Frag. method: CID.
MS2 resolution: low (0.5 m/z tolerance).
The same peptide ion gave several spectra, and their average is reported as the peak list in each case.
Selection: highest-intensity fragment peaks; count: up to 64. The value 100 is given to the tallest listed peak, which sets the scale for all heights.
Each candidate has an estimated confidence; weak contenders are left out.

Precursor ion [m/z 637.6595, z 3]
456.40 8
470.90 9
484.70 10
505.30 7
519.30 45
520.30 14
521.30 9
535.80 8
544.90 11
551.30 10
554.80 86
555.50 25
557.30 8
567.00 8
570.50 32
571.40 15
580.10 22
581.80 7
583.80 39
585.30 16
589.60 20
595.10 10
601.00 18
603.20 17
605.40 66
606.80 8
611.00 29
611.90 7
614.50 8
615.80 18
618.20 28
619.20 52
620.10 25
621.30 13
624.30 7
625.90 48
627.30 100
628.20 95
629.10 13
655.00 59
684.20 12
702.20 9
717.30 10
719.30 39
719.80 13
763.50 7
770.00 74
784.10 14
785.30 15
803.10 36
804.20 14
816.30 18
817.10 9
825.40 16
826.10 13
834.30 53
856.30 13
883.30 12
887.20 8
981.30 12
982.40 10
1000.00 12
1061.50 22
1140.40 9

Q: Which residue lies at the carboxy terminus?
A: Lysine, K.

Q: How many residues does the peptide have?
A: It has 19 residues.

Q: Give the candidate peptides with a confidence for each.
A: {"GSVETEVTAPHVC(+57.02)IIGGGK": "99%"}

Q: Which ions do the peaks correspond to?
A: 470.90 = y9++ | 519.30 = y10++ | 605.40 = y12++ | 655.00 = y13++ | 719.30 = y14++ | 770.00 = y15++ | 834.30 = y16++ | 603.20 = b6 | 702.20 = b7 | 554.80 = y11++ or b11++ | 684.20 = b13++ or b7-H2O | 785.30 = y8-H2O or b8-H2O | 803.10 = y8 or b8

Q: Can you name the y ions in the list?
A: y9, y10, y12, y13, y14, y15 and y16.

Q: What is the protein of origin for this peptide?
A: Apoptosis-inducing factor 1 (aif1, Q10499), residues 185 to 203.

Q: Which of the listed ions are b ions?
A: b6 and b7.

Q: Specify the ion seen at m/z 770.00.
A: At m/z 770.00 the ion is y15++, which denotes the last 15 residues (TEVTAPHVCIIGGGK), charge 2+.